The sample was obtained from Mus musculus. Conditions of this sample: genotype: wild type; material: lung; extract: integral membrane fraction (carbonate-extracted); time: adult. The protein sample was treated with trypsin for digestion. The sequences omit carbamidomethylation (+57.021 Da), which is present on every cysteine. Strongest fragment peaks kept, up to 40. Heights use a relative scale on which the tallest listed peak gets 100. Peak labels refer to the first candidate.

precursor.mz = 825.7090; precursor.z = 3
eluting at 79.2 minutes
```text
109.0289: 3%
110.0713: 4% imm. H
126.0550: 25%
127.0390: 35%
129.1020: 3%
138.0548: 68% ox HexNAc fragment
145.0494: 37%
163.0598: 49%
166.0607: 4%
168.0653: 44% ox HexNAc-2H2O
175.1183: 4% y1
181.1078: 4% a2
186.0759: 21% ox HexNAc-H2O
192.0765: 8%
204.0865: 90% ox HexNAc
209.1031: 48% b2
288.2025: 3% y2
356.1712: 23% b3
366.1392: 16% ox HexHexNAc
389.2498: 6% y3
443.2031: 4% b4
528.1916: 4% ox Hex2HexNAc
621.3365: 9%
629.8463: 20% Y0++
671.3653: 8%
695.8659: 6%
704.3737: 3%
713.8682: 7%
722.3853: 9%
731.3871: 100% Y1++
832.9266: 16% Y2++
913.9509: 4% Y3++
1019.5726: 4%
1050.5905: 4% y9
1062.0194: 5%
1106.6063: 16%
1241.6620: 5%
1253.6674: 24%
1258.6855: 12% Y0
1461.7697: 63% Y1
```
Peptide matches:
* AHFSSLN[Glycan:HexNAc2Hex5]LTIR [very likely]
PTMs: an N-glycan of composition HexNAc2Hex5 on N7
Calculated mass: 2474.1058 Da
Mass error: -0.3 ppm
Bonds covered: 6 of 10
Species: Mus musculus